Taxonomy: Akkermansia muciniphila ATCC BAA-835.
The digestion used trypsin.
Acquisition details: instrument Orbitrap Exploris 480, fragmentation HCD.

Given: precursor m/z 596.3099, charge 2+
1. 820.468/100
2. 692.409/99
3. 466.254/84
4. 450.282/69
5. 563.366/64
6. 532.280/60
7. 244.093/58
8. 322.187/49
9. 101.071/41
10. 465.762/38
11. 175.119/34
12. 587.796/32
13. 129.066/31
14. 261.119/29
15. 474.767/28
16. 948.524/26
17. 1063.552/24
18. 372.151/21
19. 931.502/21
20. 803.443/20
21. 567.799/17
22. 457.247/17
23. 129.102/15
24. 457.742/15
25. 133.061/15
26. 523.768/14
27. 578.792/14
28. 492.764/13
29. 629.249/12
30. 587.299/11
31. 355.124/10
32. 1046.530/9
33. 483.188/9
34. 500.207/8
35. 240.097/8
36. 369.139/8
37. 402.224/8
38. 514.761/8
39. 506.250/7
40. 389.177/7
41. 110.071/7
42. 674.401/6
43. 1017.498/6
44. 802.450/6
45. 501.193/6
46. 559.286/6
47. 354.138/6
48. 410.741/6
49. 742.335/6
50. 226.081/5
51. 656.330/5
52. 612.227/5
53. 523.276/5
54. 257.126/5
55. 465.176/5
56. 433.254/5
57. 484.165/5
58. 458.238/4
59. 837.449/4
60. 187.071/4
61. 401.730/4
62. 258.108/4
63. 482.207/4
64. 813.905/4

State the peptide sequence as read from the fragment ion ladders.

The precursor is at m/z 596.3099, its charge is 2+, and its neutral mass is 1190.605 Da.

The y series is read from the C-terminus and starts from water plus a proton (19.018):
y1 175.119: +156.101 = R
y2 322.187: +147.068 = F
y3 450.282: +128.095 = K
y4 563.366: +113.084 = L/I
y5 692.409: +129.043 = E
y6 820.468: +128.059 = Q
y7 948.524: +128.056 = Q
y8 1063.552: +115.028 = D
How far from the last y ion to MH+? 128.06 = a gap, perhaps Q, or A + G

b fragments, read from the N-terminus, starting with one proton (1.007):
b 129.066: +128.059 = a gap, perhaps Q, or A + G
b 244.093: +115.027 = D
b 372.151: +128.058 = Q
b 500.207: +128.056 = Q
b 629.249: +129.042 = E
b 742.335: +113.086 = L/I
b 1017.498: +275.163 = a gap, perhaps F + K
From: last b ion; to: whole peptide (MH+ - H2O); difference: 156.10 = R

These steps get as far as (128.059 Da)DQQELKFR, leaving the gaps open. L = Leu or Ile.

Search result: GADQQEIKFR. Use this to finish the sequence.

GA weighs 128.059, for the gap of 128.059.
Calculated mass 1190.604 Da; observed 1190.605 Da.

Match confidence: almost certain, 99%
Explained peaks:
ion	m/z
y6	820.468
y5	692.409
y7-NH3 2+	466.254
y3	450.282
y4	563.366
y8 2+	532.280
b3	244.093
y2	322.187
a2	101.071
y7-H2O 2+	465.762
y1	175.119
parent-NH3 2+	587.796
b2	129.066
y7 2+	474.767
y7	948.524
y8	1063.552
b4	372.151
y7-NH3	931.502
y6-NH3	803.443
y9 2+	567.799
y8-NH3 2+	523.768
b6	629.249
parent-H2O 2+	587.299
b4-NH3	355.124
y8-NH3	1046.530
b5-NH3	483.188
b5	500.207
int(QE-H2O)	240.097
y6-NH3 2+	402.224
y5-H2O	674.401
b9	1017.498
y6-H2O	802.450
int(DQQE)	501.193
y9-NH3 2+	559.286
b4-H2O	354.138
y6 2+	410.741
b7	742.335
b3-H2O	226.081
b6-NH3	612.227
y8-H2O 2+	523.276
int(QQ)	257.126
y3-NH3	433.254
int(AD)	187.071
y6-H2O 2+	401.730
int(QE)	258.108